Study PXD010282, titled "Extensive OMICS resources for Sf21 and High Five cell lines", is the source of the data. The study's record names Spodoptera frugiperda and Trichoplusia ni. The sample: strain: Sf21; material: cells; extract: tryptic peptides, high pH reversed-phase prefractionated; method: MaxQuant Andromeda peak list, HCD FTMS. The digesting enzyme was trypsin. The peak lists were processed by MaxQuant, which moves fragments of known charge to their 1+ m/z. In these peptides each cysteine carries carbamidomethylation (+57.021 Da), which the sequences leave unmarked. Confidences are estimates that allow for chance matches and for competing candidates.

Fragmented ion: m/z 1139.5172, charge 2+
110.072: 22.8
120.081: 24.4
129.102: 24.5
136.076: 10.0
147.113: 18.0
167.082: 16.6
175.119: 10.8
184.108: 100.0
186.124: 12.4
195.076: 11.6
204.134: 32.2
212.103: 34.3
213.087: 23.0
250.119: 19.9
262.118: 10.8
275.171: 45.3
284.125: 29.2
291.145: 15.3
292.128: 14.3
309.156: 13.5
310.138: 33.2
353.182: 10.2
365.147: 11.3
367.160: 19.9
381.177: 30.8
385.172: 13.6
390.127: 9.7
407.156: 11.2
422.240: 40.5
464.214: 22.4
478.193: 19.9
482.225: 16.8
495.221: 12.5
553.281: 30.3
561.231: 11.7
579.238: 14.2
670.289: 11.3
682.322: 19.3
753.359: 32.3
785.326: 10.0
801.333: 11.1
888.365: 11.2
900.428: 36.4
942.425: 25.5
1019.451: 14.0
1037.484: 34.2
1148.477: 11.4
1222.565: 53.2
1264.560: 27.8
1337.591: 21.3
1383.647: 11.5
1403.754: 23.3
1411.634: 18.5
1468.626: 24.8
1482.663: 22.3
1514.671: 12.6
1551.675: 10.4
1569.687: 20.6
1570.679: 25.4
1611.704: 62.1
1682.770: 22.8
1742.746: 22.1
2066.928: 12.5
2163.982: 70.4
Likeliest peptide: NPPDATLTMDGQHFAEMFAGK
ID confidence: 0.99
Elemental formula: C99H148N26O32S2 | Theoretical neutral mass: 2277.0194 Da | Error: +0.2 ppm | Share of listed intensity explained: 70% | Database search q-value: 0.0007 | Protein match: Hydroxysteroid dehydrogenase-like protein 2 (LOC118264668, A0A2H1V6V2) | Taxon: Spodoptera frugiperda | Measured neutral mass: 2277.020 Da | Order not fixed by the main ion series: D4-A5, G11-Q12
Identified fragments:
110.072: 22.8 <Imm-H>
120.081: 24.4 <Imm-F>
129.102: 24.5 <y1-H2O>
136.076: 10.0 <?>
147.113: 18.0 <y1>
167.082: 16.6 <?>
175.119: 10.8 <?>
184.108: 100.0 <a2>
186.124: 12.4 <y2-H2O>
195.076: 11.6 <b2-NH3>
204.134: 32.2 <y2>
212.103: 34.3 <b2>
213.087: 23.0 <internal PD>
250.119: 19.9 <?>
262.118: 10.8 <?>
275.171: 45.3 <y3>
284.125: 29.2 <internal PDA>
291.145: 15.3 <b3-H2O>
292.128: 14.3 <b3-NH3>
309.156: 13.5 <b3>
310.138: 33.2 <internal PPD>
353.182: 10.2 <?>
365.147: 11.3 <?>
367.160: 19.9 <?>
381.177: 30.8 <internal PPDA>
385.172: 13.6 <internal PDAT>
390.127: 9.7 <?>
407.156: 11.2 <b4-NH3>
422.240: 40.5 <y4>
464.214: 22.4 <?>
478.193: 19.9 <b5-NH3>
482.225: 16.8 <internal PPDAT>
495.221: 12.5 <b5>
553.281: 30.3 <y5>
561.231: 11.7 <?>
579.238: 14.2 <b6-NH3>
670.289: 11.3 <?>
682.322: 19.3 <y6>
753.359: 32.3 <y7>
785.326: 10.0 <?>
801.333: 11.1 <?>
888.365: 11.2 <?>
900.428: 36.4 <y8>
942.425: 25.5 <?>
1019.451: 14.0 <?>
1037.484: 34.2 <y9>
1148.477: 11.4 <?>
1222.565: 53.2 <y11>
1264.560: 27.8 <?>
1337.591: 21.3 <y12>
1383.647: 11.5 <?>
1403.754: 23.3 <?>
1411.634: 18.5 <?>
1468.626: 24.8 <y13>
1482.663: 22.3 <?>
1514.671: 12.6 <?>
1551.675: 10.4 <y14-H2O>
1569.687: 20.6 <y14>
1570.679: 25.4 <y14 M+1>
1611.704: 62.1 <?>
1682.770: 22.8 <y15>
1742.746: 22.1 <?>
2066.928: 12.5 <y19>
2163.982: 70.4 <y20>